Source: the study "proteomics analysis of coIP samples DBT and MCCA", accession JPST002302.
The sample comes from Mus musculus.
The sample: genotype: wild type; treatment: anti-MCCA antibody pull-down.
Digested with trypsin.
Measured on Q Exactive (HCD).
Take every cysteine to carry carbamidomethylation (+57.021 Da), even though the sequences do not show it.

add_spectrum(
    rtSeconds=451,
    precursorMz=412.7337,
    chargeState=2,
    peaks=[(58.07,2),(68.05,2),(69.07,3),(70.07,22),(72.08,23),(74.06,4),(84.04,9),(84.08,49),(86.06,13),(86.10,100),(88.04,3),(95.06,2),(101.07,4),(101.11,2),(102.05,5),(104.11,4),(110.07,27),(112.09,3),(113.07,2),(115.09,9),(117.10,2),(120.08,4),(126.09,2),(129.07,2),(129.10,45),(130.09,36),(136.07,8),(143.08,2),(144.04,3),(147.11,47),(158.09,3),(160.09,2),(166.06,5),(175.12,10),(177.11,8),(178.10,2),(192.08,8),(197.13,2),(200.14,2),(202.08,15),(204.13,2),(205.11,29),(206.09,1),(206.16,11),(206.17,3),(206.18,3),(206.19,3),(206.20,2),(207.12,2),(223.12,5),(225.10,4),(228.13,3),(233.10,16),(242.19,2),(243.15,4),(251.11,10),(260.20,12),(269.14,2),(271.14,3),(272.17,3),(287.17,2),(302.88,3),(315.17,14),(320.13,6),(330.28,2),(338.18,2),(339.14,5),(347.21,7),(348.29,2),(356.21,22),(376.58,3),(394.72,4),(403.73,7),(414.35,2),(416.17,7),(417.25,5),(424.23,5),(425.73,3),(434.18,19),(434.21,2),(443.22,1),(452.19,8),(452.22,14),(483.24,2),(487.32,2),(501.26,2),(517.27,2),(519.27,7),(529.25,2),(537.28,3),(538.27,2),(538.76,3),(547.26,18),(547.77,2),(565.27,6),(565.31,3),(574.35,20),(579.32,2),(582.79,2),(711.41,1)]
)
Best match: [Acetyl]-AHSNILK - 90%
PTMs: acetylation on the N-terminus; Theoretical neutral mass: 823.4552 Da; Error: -2.9 ppm; Matched intensity: 64%; From protein: MICOS complex subunit Mic60 (Immt, Q8CAQ8); Residues: 250-256; Order not shown by the fragments: none
Matched peaks: 84.08 imm K-NH3; 86.06 a1; 86.10 imm L/I; 101.11 imm K; 110.07 imm H; 129.10 y1-H2O; 130.09 y1-NH3; 147.11 y1; 200.14 int NI-CO; 202.08 int SN; 223.12 a2; 225.10 int HS; 228.13 int NI; 233.10 b2-H2O; 242.19 y2-H2O; 251.11 b2; 260.20 y2; 315.17 int SNI; 320.13 b3-H2O; 339.14 int HSN; 347.21 y6-H2O(2+); 356.21 y6(2+); 403.73 prec-H2O(2+); 434.18 b4-H2O; 452.19 b4; 452.22 int HSNI; 487.32 y4; 537.28 a5; 547.26 b5-H2O; 565.27 b5; 574.35 y5; 711.41 y6